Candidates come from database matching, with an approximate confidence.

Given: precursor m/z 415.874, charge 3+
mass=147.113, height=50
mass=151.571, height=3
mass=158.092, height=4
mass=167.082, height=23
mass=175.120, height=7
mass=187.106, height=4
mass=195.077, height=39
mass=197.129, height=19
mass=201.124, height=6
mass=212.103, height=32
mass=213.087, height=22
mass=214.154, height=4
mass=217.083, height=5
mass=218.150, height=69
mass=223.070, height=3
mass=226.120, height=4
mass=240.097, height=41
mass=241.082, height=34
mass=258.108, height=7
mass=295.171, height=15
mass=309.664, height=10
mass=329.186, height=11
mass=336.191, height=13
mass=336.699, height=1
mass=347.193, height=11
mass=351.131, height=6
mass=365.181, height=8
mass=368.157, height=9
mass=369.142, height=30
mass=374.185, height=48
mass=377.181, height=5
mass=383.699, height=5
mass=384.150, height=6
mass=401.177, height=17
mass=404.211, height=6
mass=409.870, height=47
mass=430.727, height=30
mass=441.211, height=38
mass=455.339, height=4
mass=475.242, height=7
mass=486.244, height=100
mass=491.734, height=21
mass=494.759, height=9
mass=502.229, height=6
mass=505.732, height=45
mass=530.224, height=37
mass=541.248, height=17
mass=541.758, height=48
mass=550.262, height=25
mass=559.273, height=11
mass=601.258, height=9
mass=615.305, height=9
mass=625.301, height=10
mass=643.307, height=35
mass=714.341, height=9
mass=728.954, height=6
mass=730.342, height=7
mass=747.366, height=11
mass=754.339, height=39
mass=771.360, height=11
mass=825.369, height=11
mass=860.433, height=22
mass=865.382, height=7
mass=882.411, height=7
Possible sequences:
- QEQIERDEAK	99%
Modified residues: none
Calculated monoisotopic mass: 1244.5997 Da
Intensity explained: 58%
Backbone bonds with an ion: 8 of 9
Organism: Arabidopsis thaliana
Neutral mass: 1244.600 Da
Fragment annotation: y1 +K (147.113), y2 +A (218.150), y3 +E (347.193), y5^2 +RD (309.664), y6 +E (747.366), y6^2 (374.185), y7^2 +I (430.727), y8^2 +Q (494.759), y9^2 +E (559.273), b2 +QE (258.108), y2-NH3 (201.124), y3-H2O (329.186), y6-NH3 (730.342), y6-H2O^2 (365.181), y8-NH3^2 (486.244), b2-H2O (240.097), b2-NH3 (241.082), b3-H2O (368.157), b3-NH3 (369.142), b6-H2O^2 (383.699), b7-H2O^2 (441.211), b8-H2O^2 (505.732), b9-H2O^2 (541.248), parent-H2O^3 (409.870), int ERD (401.177), int ERDE (530.224)

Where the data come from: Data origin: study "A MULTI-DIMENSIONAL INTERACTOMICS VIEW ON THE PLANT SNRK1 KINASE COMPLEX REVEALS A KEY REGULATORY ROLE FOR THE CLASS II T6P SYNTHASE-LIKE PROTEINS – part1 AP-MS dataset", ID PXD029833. Sample: Arabidopsis thaliana. For digestion, trypsin was used.